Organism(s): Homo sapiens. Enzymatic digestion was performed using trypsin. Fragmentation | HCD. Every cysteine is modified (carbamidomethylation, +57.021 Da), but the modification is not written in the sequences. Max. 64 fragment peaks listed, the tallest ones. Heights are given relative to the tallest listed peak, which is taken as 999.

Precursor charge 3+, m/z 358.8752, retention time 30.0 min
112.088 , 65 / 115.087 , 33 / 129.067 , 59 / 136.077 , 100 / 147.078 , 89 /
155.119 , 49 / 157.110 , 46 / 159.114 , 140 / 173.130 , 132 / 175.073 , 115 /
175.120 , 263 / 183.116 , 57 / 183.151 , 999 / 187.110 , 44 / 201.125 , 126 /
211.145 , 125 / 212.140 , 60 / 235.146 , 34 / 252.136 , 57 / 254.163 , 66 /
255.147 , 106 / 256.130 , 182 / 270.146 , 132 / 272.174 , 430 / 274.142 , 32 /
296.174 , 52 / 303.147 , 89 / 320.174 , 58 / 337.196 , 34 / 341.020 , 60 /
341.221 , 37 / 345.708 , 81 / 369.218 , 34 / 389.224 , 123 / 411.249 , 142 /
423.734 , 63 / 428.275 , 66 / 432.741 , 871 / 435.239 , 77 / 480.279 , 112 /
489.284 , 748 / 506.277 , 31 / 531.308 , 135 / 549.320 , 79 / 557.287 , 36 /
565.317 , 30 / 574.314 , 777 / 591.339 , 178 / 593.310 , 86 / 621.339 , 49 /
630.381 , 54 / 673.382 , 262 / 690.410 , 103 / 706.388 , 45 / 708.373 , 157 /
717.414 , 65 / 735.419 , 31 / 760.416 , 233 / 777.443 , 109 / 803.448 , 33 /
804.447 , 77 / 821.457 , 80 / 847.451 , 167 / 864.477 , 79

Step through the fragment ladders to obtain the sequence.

Converting the precursor at m/z 358.8752 (3+) to neutral mass gives 1073.604 Da.

y series read C-terminus first; origin at water plus a proton (19.018):
y1 175.120: +156.102 = R
y2 272.174: +97.054 = P
y3 428.275: +156.101 = R
y4 591.339: +163.064 = Y
y5 690.410: +99.071 = V
y6 777.443: +87.033 = S
y7 864.477: +87.034 = S
MH+ - last y ion: 210.13 = tentatively L/I + P, order unknown

In the b series, reading runs from the N-terminus and begins at a proton (1.007):
b2 211.145: +210.138 = tentatively L/I + P, order unknown
b 803.448: +592.303 = a gap (residues unknown)
From the end of the b ladder to the whole peptide (MH+, less water): 253.15 = tentatively P + R, order unknown

Putting the steps together: [210.138]SSVYRPR. This is not a full sequence.

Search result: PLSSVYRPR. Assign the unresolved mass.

210.138: PL, 210.137 by calculation
Its calculated mass is 1073.598 Da, and the precursor gives 1073.604.

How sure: confident, 99%
Labelled peaks:
y1 175.120
y2 272.174
y3 428.275
y4 591.339
y4(2+) 296.174
y5 690.410
y5(2+) 345.708
y6 777.443
y6(2+) 389.224
y7 864.477
y7(2+) 432.741
y8(2+) 489.284
b2 211.145
b7 803.448
y1-18 157.110
y2-18 254.163
y2-17 255.147
y3-17 411.249
y4-17 574.314
y5-17 673.382
y5-17(2+) 337.196
y6-17 760.416
y7-17 847.451
y7-18(2+) 423.734
y8-18(2+) 480.279
a2 183.151
int. SS-28 147.078
int. SV-28 159.114
int. LS-28 173.130
int. SS 175.073
int. LS-18 183.116
int. SV 187.110
int. LS 201.125
int. SSV-18 256.130
int. SSV 274.142
int. YR 320.174
int. SVYR 506.277
imm(R-17) 112.088
imm(Y) 136.077